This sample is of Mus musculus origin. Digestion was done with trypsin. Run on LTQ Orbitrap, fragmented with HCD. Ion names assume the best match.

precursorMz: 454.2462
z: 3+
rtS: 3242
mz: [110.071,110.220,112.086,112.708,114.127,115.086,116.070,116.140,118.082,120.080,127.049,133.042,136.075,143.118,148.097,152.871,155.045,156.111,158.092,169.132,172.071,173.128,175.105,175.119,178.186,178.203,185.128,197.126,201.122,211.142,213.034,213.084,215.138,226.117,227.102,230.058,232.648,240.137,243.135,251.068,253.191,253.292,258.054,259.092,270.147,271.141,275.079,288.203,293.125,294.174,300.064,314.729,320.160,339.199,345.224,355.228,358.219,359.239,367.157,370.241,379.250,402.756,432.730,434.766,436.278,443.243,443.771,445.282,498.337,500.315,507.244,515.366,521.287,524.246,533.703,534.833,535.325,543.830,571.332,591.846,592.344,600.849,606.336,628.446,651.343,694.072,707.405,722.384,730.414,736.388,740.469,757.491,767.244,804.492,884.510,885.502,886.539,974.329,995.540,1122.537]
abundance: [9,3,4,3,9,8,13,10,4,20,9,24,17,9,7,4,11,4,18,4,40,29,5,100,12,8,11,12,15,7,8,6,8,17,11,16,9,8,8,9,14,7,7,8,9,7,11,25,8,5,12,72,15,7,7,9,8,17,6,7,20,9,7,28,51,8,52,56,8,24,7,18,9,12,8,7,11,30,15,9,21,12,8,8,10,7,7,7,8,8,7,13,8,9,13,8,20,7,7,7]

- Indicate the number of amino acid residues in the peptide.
  11 residues long.

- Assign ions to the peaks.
  175.119: y1 +R | 288.203: y2 +L | 359.239: y3 +A | 515.366: y4 +K(+28.03) | 628.446: y5 +I | 314.729: y5++ | 757.491: y6 +E | 379.250: y6++ | 886.539: y7 +E | 443.771: y7++ | 500.315: y8++ +L | 543.830: y9++ +S | 600.849: y10++ +N | 275.079: b2 +C(+57.02)N | 158.092: y1-NH3 | 498.337: y4-NH3 | 740.469: y6-NH3 | 370.241: y6-H2O++ | 434.766: y7-H2O++ | 591.846: y10-H2O++ | 592.344: y10-NH3++ | 258.054: b2-NH3 | 133.042: a1 | 173.128: int SL-CO | 185.128: int AL | 201.122: int SL | 215.138: int LE-CO | 243.135: int LE | 259.092: int EE | 112.086: R-NH3 immonium

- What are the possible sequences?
  * C(+57.02)NSLEEIK(+28.03)ALR (confidence 90%)

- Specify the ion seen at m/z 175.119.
  That peak, m/z 175.119, is y1: the last residue (R), charge 1+.

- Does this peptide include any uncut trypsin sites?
  No.